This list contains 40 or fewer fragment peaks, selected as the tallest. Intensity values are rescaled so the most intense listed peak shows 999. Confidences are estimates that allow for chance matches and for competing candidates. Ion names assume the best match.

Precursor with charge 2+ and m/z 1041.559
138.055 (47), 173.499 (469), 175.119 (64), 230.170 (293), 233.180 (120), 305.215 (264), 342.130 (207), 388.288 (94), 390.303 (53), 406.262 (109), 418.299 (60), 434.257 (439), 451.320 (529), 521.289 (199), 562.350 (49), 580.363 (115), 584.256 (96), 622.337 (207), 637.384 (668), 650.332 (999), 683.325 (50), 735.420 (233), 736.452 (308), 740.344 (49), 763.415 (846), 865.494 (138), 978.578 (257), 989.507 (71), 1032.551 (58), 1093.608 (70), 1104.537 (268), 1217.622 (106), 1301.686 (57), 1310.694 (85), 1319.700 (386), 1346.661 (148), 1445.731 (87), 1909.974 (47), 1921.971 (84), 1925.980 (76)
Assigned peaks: 451.32 (y1) | 580.36 (y2) | 637.38 (y3) | 736.45 (y4) | 865.49 (y5) | 978.58 (y6) | 1093.61 (y7) | 1319.70 (y9) | 434.26 (b1) | 521.29 (b2) | 650.33 (b3) | 763.42 (b4) | 989.51 (b6) | 1104.54 (b7) | 1217.62 (b8) | 1346.66 (b9) | 1445.73 (b10) | 562.35 (y2-H2O) | 1301.69 (y9-H2O) | 406.26 (a1) | 622.34 (a3) | 735.42 (a4) | 1032.55 (precursor-H2O^2) | 342.13 (internal-PED) | 584.26 (internal-PEDLE) | 683.33 (internal-PEDLEV) | 305.22 (cleaved tag)
Top candidate: [TMTpro]-ESELPEDLEVGEK[TMTpro]
Confidence in the match: 99%
Mods: a TMTpro tag on the N-terminus and a TMTpro tag on K13 | Elemental formula: C78[13C]14H150N16[15N]4O33 | Backbone bonds with an ion: 11 of 12 | Source protein: E3 ubiquitin-protein ligase (Ubr2, D5MTH0) | Position in protein: 211-223 | Taxon: Rattus norvegicus | Order not fixed by the main ion series: P5-E6

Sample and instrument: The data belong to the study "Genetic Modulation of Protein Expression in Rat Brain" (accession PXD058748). Organism of origin: Rattus norvegicus. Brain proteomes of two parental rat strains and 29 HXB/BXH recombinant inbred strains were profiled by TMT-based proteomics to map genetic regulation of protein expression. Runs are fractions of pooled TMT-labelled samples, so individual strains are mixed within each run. Sample details: material: whole brain. Digestion was done with trypsin. Spectra from Orbitrap Fusion, fragmentation method HCD.